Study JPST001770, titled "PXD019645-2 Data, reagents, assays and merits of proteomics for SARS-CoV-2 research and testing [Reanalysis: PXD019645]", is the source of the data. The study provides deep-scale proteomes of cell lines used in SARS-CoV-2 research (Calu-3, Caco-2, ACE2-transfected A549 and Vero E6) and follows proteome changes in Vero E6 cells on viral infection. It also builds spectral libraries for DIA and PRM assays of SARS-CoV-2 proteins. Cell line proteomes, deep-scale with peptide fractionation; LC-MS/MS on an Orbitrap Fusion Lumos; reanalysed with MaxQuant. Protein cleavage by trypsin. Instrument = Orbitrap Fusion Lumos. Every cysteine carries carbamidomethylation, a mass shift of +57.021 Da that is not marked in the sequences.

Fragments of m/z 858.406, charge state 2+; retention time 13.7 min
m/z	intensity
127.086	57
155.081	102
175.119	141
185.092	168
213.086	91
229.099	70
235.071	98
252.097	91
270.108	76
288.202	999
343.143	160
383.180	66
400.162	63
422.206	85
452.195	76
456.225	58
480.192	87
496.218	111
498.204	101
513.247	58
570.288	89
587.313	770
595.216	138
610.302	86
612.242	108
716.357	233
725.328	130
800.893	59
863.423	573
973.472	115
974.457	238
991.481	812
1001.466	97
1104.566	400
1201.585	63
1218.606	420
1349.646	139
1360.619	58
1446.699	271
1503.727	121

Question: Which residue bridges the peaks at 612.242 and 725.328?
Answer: The difference is 113.086, which corresponds to leucine or isoleucine (L/I), residue mass 113.084.

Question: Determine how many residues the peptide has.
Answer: It has 15 residues.

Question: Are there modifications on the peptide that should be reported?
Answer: None.

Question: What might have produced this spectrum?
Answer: DPGPMNIQFEPSDLR (0.99)

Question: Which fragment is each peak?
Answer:
288.202	y2
991.481	y8
587.313	y5
863.423	y7
1218.606	y10
1104.566	y9
1446.699	y12
974.457	y8-NH3
716.357	y6
185.092	a2
343.143	internal-PMN
175.119	y1
1349.646	y11
595.216	b6-NH3
725.328	b7
1503.727	y13
973.472	y8-H2O
612.242	b6
155.081	internal-PG
498.204	b5
252.097	b3-H2O
213.086	b2
570.288	y5-NH3
480.192	b5-H2O
610.302	internal-PGPMNI
270.108	b3
229.099	internal-PM
400.162	internal-GPMN
1201.585	y10-NH3
800.893	y14(2+)
456.225	internal-PMNI
127.086	internal-PG-CO

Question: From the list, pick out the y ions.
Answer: y1, y2, y5, y6, y7, y8, y9, y10, y11, y12, y13 and y14.

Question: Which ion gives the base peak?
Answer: m/z 288.202 is assigned as y2, that is, the last 2 residues (LR), charge 1+.